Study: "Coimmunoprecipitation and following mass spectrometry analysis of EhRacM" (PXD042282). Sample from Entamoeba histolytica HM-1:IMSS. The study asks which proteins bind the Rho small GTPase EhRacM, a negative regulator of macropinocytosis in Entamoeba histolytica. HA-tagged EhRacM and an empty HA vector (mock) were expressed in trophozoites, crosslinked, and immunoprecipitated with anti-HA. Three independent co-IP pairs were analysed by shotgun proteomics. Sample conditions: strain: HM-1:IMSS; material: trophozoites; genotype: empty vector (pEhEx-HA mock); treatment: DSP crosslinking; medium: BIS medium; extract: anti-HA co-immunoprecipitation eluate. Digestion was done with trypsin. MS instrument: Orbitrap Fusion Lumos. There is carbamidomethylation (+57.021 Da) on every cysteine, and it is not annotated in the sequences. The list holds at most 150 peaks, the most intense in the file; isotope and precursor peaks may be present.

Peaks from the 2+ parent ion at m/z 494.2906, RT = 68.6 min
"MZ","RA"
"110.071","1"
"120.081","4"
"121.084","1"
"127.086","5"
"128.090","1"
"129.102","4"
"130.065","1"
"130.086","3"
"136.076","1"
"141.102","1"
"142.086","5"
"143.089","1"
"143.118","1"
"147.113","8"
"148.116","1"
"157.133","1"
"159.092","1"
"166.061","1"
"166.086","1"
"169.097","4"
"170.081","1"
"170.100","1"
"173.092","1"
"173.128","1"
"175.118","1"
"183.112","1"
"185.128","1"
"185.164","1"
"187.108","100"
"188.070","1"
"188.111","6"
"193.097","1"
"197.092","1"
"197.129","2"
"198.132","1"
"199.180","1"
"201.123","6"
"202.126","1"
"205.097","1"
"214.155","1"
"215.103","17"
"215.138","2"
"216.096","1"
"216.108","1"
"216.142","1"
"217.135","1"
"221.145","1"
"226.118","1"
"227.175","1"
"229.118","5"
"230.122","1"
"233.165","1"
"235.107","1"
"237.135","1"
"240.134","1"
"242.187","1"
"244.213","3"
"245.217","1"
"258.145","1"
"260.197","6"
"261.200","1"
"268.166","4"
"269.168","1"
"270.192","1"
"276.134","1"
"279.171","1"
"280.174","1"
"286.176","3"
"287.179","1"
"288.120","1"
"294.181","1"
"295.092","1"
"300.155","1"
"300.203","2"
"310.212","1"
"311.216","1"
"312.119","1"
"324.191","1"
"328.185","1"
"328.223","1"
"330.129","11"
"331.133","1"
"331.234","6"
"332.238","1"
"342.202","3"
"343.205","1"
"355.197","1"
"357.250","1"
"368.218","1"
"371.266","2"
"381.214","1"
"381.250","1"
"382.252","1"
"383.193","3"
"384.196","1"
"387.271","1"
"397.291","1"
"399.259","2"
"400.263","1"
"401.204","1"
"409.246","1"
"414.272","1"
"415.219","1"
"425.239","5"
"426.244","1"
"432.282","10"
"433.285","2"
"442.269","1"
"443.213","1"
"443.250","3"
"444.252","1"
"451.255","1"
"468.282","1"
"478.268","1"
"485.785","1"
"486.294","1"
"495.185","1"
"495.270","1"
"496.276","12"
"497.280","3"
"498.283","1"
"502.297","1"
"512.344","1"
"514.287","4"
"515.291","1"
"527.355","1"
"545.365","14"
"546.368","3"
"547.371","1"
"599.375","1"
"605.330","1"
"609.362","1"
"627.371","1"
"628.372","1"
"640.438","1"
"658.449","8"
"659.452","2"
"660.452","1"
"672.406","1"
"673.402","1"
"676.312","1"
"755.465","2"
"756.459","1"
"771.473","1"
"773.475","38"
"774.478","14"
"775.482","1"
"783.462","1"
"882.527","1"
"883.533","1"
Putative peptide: DVDILTAIK
ID confidence: 99%
Modified residues: none | Chemical formula: C44H78N10O15 | Calculated mass: 986.5648 Da | Error: +1.9 ppm | Bonds covered: 7 of 8 | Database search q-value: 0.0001 | Precursor neutral mass: 986.567 Da | Stretches of unproven order: D1-V2
Fragment matches:
147.113	y1
260.197	y2
331.234	y3
432.282	y4
545.365	y5
658.449	y6
773.475	y7
215.103	b2
330.129	b3
443.213	b4
129.102	y1-H2O
130.086	y1-NH3
242.187	y2-H2O
414.272	y4-H2O
527.355	y5-H2O
640.438	y6-H2O
755.465	y7-H2O
197.092	b2-H2O
312.119	b3-H2O
187.108	a2
415.219	a4
157.133	AI-CO internal
173.092	TA internal
185.128	AI internal
197.129	LT-H2O internal
199.180	IL-CO internal
201.123	DI-CO internal
215.138	LT internal
227.175	IL internal
229.118	DI internal
268.166	LTA-H2O internal
286.176	LTA internal
310.212	ILT-H2O internal
328.185	VDI internal
328.223	ILT internal
342.202	DIL internal
399.259	ILTA internal
443.250	DILT internal
148.116	y1 M+1
188.111	a2 M+1
198.132	LT-H2O internal M+1
202.126	DI-CO internal M+1
216.108	b2 M+1
216.142	LT internal M+1
230.122	DI internal M+1
261.200	y2 M+1
269.168	LTA-H2O internal M+1
287.179	LTA internal M+1
311.216	ILT-H2O internal M+1
331.133	b3 M+1
332.238	y3 M+1
343.205	DIL internal M+1
400.263	ILTA internal M+1
433.285	y4 M+1
444.252	DILT internal M+1
546.368	y5 M+1
547.371	y5 M+2
659.452	y6 M+1
660.452	y6 M+2
774.478	y7 M+1
775.482	y7 M+2